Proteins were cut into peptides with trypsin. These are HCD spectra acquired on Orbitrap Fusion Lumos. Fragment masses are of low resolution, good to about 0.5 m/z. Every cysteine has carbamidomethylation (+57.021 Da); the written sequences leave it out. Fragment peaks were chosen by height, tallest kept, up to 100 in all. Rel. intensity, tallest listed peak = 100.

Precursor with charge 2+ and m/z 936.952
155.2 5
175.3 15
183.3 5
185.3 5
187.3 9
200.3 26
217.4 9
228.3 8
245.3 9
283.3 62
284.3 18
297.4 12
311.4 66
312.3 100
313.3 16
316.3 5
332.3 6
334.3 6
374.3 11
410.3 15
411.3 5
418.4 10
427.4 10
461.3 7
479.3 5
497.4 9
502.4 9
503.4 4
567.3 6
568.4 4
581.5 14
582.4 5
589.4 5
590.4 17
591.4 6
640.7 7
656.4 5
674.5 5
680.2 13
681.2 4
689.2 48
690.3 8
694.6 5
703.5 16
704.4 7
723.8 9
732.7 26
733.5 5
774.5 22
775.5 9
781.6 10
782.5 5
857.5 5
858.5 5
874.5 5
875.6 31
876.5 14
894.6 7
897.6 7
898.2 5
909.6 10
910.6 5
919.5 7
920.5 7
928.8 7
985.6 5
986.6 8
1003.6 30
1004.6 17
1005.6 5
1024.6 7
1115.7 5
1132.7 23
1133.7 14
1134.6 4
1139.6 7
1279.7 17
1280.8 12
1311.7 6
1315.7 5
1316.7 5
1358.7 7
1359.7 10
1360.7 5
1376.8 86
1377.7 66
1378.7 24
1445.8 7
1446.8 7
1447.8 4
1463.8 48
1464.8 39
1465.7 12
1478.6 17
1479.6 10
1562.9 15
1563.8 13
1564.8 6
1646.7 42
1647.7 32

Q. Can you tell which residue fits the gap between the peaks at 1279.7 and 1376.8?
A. The distance between the peaks is 97.1, which fits the residue mass of proline (P), 97.1.

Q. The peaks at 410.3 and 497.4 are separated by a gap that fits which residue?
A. The step is 87.1; serine (S) has residue mass 87.0 and matches it.

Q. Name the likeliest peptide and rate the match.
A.
1. YFVSPFEQTALYDHR [very high]

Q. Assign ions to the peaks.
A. [(175.3, "y1"), (312.3, "y2"), (427.4, "y3"), (590.4, "y4"), (703.5, "y5"), (774.5, "y6"), (875.6, "y7"), (1003.6, "y8"), (502.4, "y8^2+"), (1132.7, "y9"), (1279.7, "y10"), (640.7, "y10^2+"), (1376.8, "y11"), (689.2, "y11^2+"), (1463.8, "y12"), (732.7, "y12^2+"), (1562.9, "y13"), (311.4, "b2"), (410.3, "b3"), (497.4, "b4"), (857.5, "y7-H2O"), (858.5, "y7-NH3"), (985.6, "y8-H2O"), (986.6, "y8-NH3"), (1115.7, "y9-NH3"), (1358.7, "y11-H2O"), (1359.7, "y11-NH3"), (680.2, "y11-H2O^2+"), (1445.8, "y12-H2O"), (479.3, "b4-H2O"), (283.3, "a2"), (411.3, "b3 13C"), (591.4, "y4 13C"), (704.4, "y5 13C"), (775.5, "y6 13C"), (876.5, "y7 13C"), (1004.6, "y8 13C"), (1133.7, "y9 13C"), (1280.8, "y10 13C"), (1360.7, "y11-NH3 13C"), (1377.7, "y11 13C"), (1464.8, "y12 13C"), (1563.8, "y13 13C")]

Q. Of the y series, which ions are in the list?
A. y1, y2, y3, y4, y5, y6, y7, y8, y9, y10, y11, y12 and y13.

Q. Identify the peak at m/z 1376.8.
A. The peak at m/z 1376.8 is y11: the last 11 residues (PFEQTALYDHR), charge 1+.

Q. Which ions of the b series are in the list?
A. b2, b3 and b4.

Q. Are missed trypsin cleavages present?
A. Zero missed sites.